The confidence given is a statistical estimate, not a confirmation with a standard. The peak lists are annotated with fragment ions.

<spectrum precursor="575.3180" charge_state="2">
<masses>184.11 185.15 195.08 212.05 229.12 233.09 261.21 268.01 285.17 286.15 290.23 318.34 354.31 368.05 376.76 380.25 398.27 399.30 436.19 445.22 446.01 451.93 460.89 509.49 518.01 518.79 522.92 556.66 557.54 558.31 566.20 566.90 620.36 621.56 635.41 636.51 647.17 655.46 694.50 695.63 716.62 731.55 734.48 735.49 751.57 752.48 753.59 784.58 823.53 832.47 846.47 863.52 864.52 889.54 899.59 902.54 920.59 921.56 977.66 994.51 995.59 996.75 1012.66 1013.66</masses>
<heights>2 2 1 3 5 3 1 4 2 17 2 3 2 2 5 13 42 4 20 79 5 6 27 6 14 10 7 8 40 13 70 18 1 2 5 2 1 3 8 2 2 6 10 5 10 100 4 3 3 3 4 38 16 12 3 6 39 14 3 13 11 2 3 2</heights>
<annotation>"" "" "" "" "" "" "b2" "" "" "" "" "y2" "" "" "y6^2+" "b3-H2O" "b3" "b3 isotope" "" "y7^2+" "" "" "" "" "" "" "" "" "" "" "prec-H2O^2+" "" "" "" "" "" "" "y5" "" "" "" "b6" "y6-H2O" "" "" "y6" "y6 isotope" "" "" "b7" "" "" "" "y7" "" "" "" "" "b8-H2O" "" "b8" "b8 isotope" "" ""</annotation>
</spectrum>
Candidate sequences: {"LFHPVHTYK[+8.0142]": 0.99}
Modifications: a heavy SILAC label on K9 | Chemical formula: C50[13C]6H80N12[15N]2O12 | Precursor mass error: -0.7 ppm | Explained intensity: 48% | Bonds covered: 6 of 8 | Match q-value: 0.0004 | Taxon: Staphylococcus aureus | Precursor neutral mass: 1148.621 Da | Residues whose order the peaks leave open: L1-F2, V5-H6

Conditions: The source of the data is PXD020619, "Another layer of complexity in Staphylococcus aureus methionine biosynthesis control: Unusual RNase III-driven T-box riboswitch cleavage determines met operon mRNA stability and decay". Sample from Staphylococcus aureus subsp. aureus str. Newman. Experimental condition: strain: Newman; material: cells; medium: chemically defined medium without methionine; treatment: methionine addition after methionine deprivation; dose: 10 mM methionine. Proteins were digested with trypsin. Fragment m/z values are accurate only to about 0.5.